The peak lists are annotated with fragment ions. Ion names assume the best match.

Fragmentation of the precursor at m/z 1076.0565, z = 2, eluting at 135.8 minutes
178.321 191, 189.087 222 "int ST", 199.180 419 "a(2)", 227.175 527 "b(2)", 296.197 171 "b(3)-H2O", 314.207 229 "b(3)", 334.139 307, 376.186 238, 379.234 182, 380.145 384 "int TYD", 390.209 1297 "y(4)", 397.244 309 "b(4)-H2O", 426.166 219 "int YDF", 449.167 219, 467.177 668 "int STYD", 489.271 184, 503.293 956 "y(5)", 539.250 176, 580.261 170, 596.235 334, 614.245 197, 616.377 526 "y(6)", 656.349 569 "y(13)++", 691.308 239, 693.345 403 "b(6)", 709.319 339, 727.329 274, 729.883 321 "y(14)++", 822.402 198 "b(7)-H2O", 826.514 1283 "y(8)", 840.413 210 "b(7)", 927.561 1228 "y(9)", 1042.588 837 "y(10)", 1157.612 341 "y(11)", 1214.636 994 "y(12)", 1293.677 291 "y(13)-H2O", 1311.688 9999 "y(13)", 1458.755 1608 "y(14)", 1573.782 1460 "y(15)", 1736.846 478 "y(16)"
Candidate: LLSTYDFPGDDTPIIIGSAR (99%)
Elemental formula: C97H151N23O32; Bonds covered: 14 of 19; Precursor neutral mass: 2150.098 Da; Specificity: one end was not made by the enzyme; Stretches of unproven order: P13-I14, G17-R20

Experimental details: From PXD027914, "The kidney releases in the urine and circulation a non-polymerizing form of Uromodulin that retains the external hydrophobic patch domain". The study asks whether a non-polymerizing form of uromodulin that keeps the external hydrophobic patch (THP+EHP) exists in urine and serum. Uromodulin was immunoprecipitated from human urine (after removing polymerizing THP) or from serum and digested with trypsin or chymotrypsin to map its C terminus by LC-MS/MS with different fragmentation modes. Sample conditions: organism: Homo sapiens; method: Orbitrap Fusion Lumos, trypsin digest, EThcD. Proteolytic enzyme: trypsin. Frag. method: HCD.